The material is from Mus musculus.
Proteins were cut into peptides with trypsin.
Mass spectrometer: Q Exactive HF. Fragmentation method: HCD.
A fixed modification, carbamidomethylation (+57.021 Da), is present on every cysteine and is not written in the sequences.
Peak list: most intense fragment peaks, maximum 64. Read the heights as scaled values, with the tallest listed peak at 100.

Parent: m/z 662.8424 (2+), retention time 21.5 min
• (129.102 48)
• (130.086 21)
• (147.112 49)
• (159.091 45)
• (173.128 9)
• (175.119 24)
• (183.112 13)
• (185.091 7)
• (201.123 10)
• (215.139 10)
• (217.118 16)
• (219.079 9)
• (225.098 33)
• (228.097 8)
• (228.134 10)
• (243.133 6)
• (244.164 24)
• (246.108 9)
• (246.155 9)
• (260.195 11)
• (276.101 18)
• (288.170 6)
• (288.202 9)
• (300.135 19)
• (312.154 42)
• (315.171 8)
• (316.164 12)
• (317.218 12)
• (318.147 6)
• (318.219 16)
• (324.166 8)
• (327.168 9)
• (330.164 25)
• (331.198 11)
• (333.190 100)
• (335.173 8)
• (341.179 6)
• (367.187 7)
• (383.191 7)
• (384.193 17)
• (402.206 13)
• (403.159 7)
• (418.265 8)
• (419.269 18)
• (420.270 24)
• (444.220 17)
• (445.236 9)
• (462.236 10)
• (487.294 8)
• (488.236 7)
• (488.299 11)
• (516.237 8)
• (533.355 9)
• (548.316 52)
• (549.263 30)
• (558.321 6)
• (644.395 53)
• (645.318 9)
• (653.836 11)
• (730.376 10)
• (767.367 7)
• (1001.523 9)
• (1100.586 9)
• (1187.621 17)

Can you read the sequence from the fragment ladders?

Precursor (2+) at m/z 662.8424: neutral mass 1323.670 Da.

y ladder, read from the C-terminal end, beginning with water plus a proton (19.018):
y1 147.112: +128.094 = K
y2 244.164: +97.052 = P
y3 331.198: +87.034 = S
y4 445.236: +114.038 = N
y5 558.321: +113.085 = L/I
y 1001.523: +443.202 = a gap, not read here
y 1100.586: +99.063 = V
y 1187.621: +87.035 = S
Last y ion to MH+: 137.06 = H

The b ladder begins at 1.007 (a proton) and is read from the N-terminus:
b2 225.098: +224.091 = a gap that fits H + S (order open)
b3 324.166: +99.068 = V
b 767.367: +443.201 = a gap, not read here

These singly charged ions give only part of the sequence: HSV<gap 443.201>LNSPK. Read L as L or I.

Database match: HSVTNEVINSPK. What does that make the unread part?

The gap of 443.201 is TNEV, calculated 443.202.
Total: 1323.678 Da calculated, 1323.670 Da from the precursor.

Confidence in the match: firm
Ion assignments: y1-H2O at 129.10, y1-NH3 at 130.09, y1 at 147.11, b2 at 225.10, y2 at 244.16, b3 at 324.17, y3 at 331.20, b7^2 at 384.19, y4 at 445.24, y5 at 558.32, precursor-H2O^2 at 653.84, b7 at 767.37, y9 at 1001.52, y10 at 1100.59, y11 at 1187.62